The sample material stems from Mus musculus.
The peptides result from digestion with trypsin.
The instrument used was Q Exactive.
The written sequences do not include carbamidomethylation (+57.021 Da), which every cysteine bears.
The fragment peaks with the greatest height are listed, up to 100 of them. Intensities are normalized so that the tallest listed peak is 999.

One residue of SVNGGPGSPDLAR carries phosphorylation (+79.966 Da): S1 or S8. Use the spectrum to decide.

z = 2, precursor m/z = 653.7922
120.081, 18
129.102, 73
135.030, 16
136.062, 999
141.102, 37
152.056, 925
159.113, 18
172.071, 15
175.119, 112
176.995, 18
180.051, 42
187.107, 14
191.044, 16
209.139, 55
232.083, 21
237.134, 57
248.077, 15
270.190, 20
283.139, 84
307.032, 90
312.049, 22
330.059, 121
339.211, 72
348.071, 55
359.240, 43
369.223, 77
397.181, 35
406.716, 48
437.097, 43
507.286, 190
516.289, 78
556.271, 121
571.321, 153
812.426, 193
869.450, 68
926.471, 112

Modification site S1, peptide S(ph)VNGGPGSPDLAR. y(8) at 812.426, y(9) at 869.450 and y(10) at 926.471: consistent with S1, not with S8.

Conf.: 99%
Marked peaks: 175.119: y(1), 283.139: b(3)-H3PO4, 359.240: y(3), 397.181: b(5)-H3PO4, 406.716: y(8)++, 571.321: y(5), 812.426: y(8), 869.450: y(9), 926.471: y(10)